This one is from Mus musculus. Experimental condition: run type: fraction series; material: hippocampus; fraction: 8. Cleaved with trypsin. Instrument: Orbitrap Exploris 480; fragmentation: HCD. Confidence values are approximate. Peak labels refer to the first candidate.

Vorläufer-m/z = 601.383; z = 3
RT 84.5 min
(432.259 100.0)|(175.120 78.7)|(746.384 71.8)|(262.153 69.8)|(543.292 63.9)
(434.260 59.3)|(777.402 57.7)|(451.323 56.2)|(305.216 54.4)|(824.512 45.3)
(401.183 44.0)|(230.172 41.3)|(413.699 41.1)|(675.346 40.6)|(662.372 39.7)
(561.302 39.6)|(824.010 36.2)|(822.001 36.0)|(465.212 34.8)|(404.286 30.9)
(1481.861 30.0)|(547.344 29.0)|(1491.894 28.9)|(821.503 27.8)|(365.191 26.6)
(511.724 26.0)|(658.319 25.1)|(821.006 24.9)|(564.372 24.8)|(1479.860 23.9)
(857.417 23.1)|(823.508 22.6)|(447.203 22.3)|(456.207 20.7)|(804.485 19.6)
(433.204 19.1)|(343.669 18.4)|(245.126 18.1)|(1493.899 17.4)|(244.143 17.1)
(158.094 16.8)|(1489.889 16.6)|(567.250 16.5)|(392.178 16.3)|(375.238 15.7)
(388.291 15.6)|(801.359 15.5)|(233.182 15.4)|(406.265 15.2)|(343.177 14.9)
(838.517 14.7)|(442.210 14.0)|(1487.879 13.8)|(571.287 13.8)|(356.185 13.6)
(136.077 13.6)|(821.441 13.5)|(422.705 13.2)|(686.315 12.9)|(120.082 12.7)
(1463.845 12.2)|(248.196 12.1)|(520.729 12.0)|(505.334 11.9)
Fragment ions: {"tag ion": 305.216, "b1": 404.286, "y1": 451.323, "b2": 505.334, "b5": 804.485}
Call: [+304.2071]-VTAIDK[+304.2071]DK[+304.2071]
Estimated confidence: 45%
Not ruled out: [+304.2071]-VTALDK[+304.2071]DK[+304.2071] (45%)
These differ only by I and L, which have the same mass.
Measured neutral mass: 1801.127 Da